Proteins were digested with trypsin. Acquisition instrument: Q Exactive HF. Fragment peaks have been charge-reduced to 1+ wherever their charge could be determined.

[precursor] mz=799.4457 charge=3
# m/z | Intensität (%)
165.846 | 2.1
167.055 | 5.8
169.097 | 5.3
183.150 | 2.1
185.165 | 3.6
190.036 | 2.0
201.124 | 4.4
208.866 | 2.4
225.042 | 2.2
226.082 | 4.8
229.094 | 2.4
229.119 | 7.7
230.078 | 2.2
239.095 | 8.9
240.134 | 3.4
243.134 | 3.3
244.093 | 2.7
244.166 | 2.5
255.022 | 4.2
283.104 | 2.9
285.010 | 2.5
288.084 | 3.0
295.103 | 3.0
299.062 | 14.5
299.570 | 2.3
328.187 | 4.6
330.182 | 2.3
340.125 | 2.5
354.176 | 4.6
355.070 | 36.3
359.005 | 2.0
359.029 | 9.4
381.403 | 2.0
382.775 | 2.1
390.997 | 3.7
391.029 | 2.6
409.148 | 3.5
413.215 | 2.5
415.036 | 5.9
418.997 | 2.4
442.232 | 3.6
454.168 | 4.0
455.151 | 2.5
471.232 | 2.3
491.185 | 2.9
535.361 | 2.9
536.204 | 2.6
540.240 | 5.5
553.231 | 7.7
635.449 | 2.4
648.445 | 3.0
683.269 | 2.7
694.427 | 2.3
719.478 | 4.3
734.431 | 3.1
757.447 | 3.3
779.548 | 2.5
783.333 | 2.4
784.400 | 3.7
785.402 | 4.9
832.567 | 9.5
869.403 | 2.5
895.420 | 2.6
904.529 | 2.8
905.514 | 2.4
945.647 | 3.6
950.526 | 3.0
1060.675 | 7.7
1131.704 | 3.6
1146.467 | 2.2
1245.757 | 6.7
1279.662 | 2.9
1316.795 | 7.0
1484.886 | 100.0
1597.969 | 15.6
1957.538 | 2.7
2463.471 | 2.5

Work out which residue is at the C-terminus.
K = lysine.

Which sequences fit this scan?
ENGGNVEVIPAANADILALFLKK
Conf.: 99%

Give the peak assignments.
1484.886 is y14, 1597.969 is y15, 832.567 is y7, 229.119 is internal VE, 1060.675 is y9, 1316.795 is y12, 1245.757 is y11, 540.240 is internal PAANAD, 169.097 is internal PA, 226.082 is b2-H2O, 354.176 is internal PAAN, 328.187 is internal VEV, 201.124 is internal VE-CO, 719.478 is y6, 454.168 is b5-H2O, 945.647 is y8, 442.232 is internal NVEV, 240.134 is internal PAA, 734.431 is y14-NH3 2+, 648.445 is y5, 535.361 is y4, 283.104 is b3-H2O, 244.093 is b2, 683.269 is b7-NH3, 895.420 is b9-NH3, 455.151 is b5-NH3, 340.125 is b4-H2O, 229.094 is internal NGG

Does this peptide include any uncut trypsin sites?
Uncut after K22; total 1.

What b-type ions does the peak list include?
b2.

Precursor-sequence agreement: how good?
Calculated m/z: 799.4443; error: +1.7 ppm.